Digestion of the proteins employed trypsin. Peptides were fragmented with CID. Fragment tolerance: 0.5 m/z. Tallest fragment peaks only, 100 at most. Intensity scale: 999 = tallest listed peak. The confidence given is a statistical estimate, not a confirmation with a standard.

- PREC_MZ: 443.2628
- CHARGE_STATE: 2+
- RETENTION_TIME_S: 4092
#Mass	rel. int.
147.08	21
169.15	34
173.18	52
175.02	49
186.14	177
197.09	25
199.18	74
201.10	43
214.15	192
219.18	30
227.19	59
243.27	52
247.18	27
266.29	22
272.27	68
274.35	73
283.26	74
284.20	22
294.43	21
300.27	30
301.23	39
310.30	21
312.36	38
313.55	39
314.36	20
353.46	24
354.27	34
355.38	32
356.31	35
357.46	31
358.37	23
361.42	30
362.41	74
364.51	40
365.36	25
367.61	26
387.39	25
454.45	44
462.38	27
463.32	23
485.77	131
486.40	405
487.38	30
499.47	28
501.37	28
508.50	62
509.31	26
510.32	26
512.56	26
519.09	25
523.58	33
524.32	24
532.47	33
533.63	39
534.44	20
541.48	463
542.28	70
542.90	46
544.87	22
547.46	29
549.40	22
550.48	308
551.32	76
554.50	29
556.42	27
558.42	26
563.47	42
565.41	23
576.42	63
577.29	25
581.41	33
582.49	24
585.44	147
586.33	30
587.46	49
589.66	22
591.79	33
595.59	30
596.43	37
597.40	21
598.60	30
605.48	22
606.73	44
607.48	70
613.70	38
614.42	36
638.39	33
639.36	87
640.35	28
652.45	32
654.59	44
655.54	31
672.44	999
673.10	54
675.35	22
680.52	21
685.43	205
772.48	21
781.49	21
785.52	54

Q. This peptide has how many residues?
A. 8 residues.

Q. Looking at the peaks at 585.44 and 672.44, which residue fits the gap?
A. The separation is 87.00, consistent with serine (S) at residue mass 87.03.

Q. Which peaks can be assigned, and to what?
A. 272.27: y(2), 486.40: y(4), 585.44: y(5), 672.44: y(6), 214.15: b(2), 301.23: b(3), 501.37: b(5), 614.42: b(6), 596.43: b(6)-H2O, 186.14: a(2), 487.38: y(4) 13C, 586.33: y(5) 13C

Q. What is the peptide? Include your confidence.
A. NVSVTIPR
Probability: 0.98
Not ruled out: none found

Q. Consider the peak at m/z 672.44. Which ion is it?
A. m/z 672.44, ion y(6), the last 6 residues (SVTIPR), charge 1+.